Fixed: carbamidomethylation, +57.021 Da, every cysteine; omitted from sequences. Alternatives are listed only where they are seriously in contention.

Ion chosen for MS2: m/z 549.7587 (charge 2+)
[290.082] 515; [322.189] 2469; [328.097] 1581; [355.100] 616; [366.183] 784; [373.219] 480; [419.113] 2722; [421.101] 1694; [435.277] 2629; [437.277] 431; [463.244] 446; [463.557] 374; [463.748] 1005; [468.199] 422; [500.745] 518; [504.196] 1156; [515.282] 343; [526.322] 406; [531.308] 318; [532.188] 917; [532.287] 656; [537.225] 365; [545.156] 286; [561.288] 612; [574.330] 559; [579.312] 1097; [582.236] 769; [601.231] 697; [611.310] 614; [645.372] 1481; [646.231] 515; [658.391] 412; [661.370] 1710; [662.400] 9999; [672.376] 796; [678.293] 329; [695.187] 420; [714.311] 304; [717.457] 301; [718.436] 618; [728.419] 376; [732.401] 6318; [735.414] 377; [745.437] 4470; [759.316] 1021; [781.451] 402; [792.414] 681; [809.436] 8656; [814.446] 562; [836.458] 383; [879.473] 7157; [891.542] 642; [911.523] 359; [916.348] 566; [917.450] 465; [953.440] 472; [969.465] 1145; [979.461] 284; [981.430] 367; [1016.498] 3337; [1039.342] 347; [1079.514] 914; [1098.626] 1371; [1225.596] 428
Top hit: ECM[Oxidation]INIFR
Probability correct: 99%
Chemical formula: C46H75N13O14S2
Theoretical neutral mass: 1097.4998 Da
Precursor error: +2.8 ppm
Matched intensity: 42%
Bond coverage: 5 of 7
Neutral mass: 1097.503 Da
Residues the ladder does not order: I4-N5, F7-R8
Peaks accounted for:
322.189: y2
435.277: y3
662.400: y5
809.436: y6
969.465: y7
290.082: b2
531.308: y4-18
532.287: y4-17
645.372: y5-17
745.437: y6-64
792.414: y6-17
532.188: b4-18
646.231: b5-18
759.316: b6-18
Probable co-eluting peptide: AFFASQLASR [z=2] - b3 366.183, y5 574.330, y6 661.370, y7 732.401, y8 879.473

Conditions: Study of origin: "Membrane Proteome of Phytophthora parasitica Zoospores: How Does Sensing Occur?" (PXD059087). The material is from Phytophthora nicotianae. Experimental condition: material: zoospore flagella membrane fraction; time: zoospore stage; medium: V8 liquid medium, then 2% water agar for 7 days, zoospores released in water; extract: membrane-enriched (Mem-PER), SDS-PAGE gel band in-gel tryptic digest. The peptides result from digestion with trypsin. The spectra were recorded on timsTOF Pro.